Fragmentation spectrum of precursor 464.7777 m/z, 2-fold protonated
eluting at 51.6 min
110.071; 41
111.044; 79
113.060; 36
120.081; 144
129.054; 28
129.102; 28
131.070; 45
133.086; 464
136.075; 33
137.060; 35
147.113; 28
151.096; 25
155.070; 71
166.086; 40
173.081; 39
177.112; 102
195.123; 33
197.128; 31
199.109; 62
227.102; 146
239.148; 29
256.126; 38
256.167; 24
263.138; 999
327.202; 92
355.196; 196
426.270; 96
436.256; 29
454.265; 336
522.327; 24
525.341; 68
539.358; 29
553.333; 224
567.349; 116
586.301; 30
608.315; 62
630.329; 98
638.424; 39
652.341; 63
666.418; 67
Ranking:
1) VPTGVVIPF (high)
Modifications: none
Chemical formula: C46H73N9O11
Cleavages seen: 6 of 8
Neutral mass: 927.541 Da
Residues the ladder does not order: V1-P2, T3-G4
Assignments: 166.086 -> y1, 263.138 -> y2, 197.128 -> b2, 355.196 -> b4, 454.265 -> b5, 553.333 -> b6, 666.418 -> b7, 436.256 -> b5-H2O, 327.202 -> a4, 426.270 -> a5, 525.341 -> a6, 638.424 -> a7, 199.109 -> internal PT, 256.167 -> internal GVV, 567.349 -> internal PTGVVI, 120.081 -> Imm-F

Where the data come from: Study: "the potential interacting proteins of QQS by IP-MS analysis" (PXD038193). Sample source (organism): Arabidopsis thaliana. The sample: material: anthers; time: flower stage 12-15; genotype: wild type; extract: anti-FLAG immunoprecipitation. The peptides result from digestion with trypsin. Recorded with HCD fragmentation (instrument: LTQ).